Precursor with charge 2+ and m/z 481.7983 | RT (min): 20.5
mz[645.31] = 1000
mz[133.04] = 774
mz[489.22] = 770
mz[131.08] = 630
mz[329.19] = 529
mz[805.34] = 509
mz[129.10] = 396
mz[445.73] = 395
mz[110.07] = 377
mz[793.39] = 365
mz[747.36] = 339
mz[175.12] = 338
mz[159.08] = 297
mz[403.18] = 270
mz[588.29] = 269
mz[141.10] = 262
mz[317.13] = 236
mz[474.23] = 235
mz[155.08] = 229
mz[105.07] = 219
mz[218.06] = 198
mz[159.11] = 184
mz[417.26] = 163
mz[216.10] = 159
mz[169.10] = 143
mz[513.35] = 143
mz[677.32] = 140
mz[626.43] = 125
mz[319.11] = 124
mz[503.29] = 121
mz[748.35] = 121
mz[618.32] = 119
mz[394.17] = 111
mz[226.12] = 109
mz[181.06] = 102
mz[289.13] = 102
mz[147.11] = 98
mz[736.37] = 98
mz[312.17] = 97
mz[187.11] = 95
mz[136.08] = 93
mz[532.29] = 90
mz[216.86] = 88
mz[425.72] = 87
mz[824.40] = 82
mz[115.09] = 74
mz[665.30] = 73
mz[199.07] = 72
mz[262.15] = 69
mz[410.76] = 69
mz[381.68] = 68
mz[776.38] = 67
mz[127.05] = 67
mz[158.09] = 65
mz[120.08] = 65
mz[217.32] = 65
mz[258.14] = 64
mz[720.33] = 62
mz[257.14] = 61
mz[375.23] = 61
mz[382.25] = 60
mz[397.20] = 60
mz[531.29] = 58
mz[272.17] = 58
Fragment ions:
m/z 175.12: y1
m/z 272.17: y2
m/z 513.35: y4
m/z 626.43: y5
m/z 382.25: y6++
m/z 410.76: y7++
m/z 158.09: y1-NH3
m/z 115.09: a2
m/z 110.07: immonium H
ID: AAGHLLKPR (probable)
Modified residues: none; Calculated mass: 961.5821 Da; Error: -0.1 ppm; Intensity explained: 10%; Cleavages seen: 6 of 8; Source protein: Methyltransferase-like 26 (METTL26, Q96S19); Protein positions: 125-133; Measured neutral mass: 961.582 Da; Residues the ladder does not order: L6-K7
Likely co-fragmented peptide: SAC[Carbamidomethyl]GVC[Carbamidomethyl]PGR (2+), giving b2 159.08, b3 319.11, y3 329.19, y4 489.22, y5 588.29, y6 645.31, y7 805.34

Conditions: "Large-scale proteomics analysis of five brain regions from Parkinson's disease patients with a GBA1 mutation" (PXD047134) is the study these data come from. Organism(s): Homo sapiens. Conditions of this sample: material: brain tissue; clinical group: idiopathic Parkinson's disease. Protease used: trypsin. Instrument: Q Exactive HF; fragmentation: HCD.